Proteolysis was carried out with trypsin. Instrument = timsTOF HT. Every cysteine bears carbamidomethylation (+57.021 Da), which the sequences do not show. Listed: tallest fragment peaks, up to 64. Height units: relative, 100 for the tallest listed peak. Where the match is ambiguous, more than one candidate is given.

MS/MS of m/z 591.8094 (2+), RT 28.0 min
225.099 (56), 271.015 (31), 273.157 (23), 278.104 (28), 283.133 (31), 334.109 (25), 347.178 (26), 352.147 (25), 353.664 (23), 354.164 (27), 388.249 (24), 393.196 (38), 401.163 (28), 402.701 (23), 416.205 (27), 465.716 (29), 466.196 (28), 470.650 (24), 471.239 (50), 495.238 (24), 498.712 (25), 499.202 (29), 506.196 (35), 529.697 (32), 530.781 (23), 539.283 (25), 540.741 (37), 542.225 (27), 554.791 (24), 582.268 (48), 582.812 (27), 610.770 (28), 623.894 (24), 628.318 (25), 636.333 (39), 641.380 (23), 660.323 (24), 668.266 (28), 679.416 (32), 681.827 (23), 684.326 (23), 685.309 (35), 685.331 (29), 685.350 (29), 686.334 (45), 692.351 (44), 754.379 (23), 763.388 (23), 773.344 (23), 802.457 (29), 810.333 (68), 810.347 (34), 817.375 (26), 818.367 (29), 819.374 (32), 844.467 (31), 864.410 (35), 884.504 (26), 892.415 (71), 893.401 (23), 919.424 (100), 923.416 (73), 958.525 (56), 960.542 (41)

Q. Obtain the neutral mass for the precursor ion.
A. 1181.604 Da, i.e. (m/z − 1.00728) × 2.

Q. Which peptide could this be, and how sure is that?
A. SHNDVDAAILK, very high, 99%

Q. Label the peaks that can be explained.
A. 844.467 -> y8; 958.525 -> y9; 225.099 -> b2; 668.266 -> b6; 810.333 -> b8; 923.416 -> b9; 539.283 -> y10-H2O²⁺; 582.812 -> precursor-H2O²⁺

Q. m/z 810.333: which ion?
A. The peak at m/z 810.333 is b8: the first 8 residues (SHNDVDAA), charge 1+.